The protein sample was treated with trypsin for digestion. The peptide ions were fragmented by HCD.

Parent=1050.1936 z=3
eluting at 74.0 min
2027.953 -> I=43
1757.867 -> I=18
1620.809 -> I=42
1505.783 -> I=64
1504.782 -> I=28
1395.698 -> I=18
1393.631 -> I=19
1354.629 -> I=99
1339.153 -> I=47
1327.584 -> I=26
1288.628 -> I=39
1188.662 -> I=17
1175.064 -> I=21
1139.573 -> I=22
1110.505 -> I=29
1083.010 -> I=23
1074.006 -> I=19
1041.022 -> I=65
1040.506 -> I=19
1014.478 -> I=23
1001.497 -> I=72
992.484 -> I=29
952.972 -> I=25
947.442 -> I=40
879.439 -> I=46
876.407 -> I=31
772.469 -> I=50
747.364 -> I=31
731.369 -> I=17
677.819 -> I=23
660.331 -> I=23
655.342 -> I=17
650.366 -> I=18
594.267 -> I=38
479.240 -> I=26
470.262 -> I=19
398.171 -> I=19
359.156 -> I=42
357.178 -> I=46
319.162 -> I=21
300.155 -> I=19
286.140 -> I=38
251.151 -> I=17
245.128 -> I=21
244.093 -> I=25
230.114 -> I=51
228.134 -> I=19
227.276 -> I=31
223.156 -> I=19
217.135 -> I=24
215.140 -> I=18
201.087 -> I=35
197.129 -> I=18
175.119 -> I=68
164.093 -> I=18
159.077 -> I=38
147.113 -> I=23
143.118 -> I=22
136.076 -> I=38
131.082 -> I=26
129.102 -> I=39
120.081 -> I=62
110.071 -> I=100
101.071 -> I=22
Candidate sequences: {"AVDAINAGQEAVVVLDQTPFYAESGGQVGDK": 0.90}
Modified residues: none
Mass error: +7.3 ppm
Share of listed intensity explained: 32%
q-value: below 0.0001
Precursor neutral mass: 3147.559 Da
Order not shown by the fragments: A1-D3, N6-A7, G8-A11, V13-T18, P19-F20, G25-V28, G29-D30
Assigned peaks: y(1) 147.11; y(3) 319.16; y(7) 660.33; y(8) 747.36; y(9) 876.41; y(10) 947.44; y(11) 1110.51; y(13) 1354.63; y(13) 2+ 677.82; b(3) 286.14; b(4) 357.18; b(5) 470.26; b(7) 655.34; b(11) 1040.51; b(12) 1139.57; y(1)-H2O 129.10; a(2) 143.12; DAI internal 300.16; imm. Q 101.07; imm. F 120.08; imm. Y 136.08